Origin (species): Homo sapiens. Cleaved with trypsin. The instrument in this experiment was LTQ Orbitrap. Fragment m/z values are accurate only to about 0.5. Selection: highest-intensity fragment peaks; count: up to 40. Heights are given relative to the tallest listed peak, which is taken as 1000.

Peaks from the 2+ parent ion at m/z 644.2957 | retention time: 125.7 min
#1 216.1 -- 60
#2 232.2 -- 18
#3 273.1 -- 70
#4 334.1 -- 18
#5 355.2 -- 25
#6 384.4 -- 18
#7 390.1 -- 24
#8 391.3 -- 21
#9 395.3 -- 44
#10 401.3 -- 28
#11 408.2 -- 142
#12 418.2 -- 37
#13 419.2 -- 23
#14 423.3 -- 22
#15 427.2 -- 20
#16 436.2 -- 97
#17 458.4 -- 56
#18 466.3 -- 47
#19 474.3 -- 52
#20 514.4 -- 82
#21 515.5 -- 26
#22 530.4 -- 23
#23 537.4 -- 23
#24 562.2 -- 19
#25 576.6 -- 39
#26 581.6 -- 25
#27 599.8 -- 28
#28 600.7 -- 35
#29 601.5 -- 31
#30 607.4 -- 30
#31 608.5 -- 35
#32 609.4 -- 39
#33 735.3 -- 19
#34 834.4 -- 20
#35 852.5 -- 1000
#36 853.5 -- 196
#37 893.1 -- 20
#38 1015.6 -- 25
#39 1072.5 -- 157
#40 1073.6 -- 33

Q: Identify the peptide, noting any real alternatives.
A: SQGYPMSAAYGR
P(correct): 0.99
Could also be: none close

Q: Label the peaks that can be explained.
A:
m/z 232.2: y2
m/z 395.3: y3
m/z 466.3: y4
m/z 537.4: y5
m/z 852.5: y8
m/z 1015.6: y9
m/z 1072.5: y10
m/z 216.1: b2
m/z 273.1: b3
m/z 436.2: b4
m/z 834.4: y8-18
m/z 418.2: b4-18
m/z 408.2: a4
m/z 853.5: y8 isotope
m/z 1073.6: y10 isotope